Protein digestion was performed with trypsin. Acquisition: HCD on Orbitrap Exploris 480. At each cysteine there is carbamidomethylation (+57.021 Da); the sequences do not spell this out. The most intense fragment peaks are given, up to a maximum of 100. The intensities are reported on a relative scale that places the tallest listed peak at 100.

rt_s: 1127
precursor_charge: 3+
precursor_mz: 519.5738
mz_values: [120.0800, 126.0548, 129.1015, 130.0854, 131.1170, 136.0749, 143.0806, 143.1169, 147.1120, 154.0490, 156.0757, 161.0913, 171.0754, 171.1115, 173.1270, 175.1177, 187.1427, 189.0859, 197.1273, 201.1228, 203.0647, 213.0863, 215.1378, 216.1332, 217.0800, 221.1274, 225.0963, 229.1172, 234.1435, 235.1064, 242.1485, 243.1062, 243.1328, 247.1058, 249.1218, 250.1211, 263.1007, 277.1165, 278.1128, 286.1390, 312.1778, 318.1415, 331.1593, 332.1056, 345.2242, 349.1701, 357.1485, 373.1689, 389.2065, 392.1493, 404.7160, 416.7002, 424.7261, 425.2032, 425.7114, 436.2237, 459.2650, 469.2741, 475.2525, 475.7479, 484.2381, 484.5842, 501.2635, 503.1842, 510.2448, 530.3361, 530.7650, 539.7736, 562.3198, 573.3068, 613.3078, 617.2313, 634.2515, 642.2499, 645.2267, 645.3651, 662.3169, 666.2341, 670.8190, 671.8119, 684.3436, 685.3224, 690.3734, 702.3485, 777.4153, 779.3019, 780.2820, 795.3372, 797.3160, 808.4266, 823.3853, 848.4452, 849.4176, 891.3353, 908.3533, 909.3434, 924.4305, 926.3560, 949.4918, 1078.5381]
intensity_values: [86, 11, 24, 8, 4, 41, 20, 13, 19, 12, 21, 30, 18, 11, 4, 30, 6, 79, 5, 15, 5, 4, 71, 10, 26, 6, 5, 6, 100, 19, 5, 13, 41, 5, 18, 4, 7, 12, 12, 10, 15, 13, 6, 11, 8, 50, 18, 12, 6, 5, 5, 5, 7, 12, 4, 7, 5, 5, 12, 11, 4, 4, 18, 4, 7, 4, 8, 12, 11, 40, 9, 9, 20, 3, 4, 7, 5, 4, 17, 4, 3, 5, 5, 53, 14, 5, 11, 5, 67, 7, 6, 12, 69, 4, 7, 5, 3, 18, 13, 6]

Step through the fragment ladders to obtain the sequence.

The precursor ion at m/z 519.5738 carries charge 3+, so its neutral mass is 1555.700 Da.

The y ladder begins at 19.018 (water plus a proton) and is read from the C-terminus:
y1 175.1177: +156.0999 = R
y2 312.1778: +137.0601 = H
y4 562.3198: +250.1420 = a gap (could be H + L/I, in either order)
y5 690.3734: +128.0536 = Q
y6 777.4153: +87.0419 = S
y7 848.4452: +71.0299 = A
y8 949.4918: +101.0466 = T
y9 1078.5381: +129.0463 = E
Intact peptide (MH+) less the final y ion: 478.17 = an unread stretch

b series, N-terminal residue first, counted from a proton (1.007):
b2 217.0800: +216.0727 = a gap (could be D + T, or E + S, in either order)
b3 332.1056: +115.0256 = D

Across the two ladders, b 332.1056 to the complement of y 1078.5381: 147.07 = F

Combined: <gap 216.0727>DFETASQ<gap 250.1420>HR. These steps give only the mass of each gap.

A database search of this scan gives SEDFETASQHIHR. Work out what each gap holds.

SE weighs 216.075, for the gap of 216.0727.
HI weighs 250.143, for the gap of 250.1420.
Calculated mass 1555.702 Da; observed 1555.700 Da.

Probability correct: 99%
Assigned peaks:
* 175.1177 = y1
* 312.1778 = y2
* 562.3198 = y4
* 690.3734 = y5
* 777.4153 = y6
* 389.2065 = y6^2
* 848.4452 = y7
* 424.7261 = y7^2
* 949.4918 = y8
* 475.2525 = y8^2
* 1078.5381 = y9
* 539.7736 = y9^2
* 613.3078 = y10^2
* 670.8190 = y11^2
* 217.0800 = b2
* 332.1056 = b3
* 530.7650 = y9-18^2
* 662.3169 = y11-17^2
* 189.0859 = a2
* 120.0800 = F immonium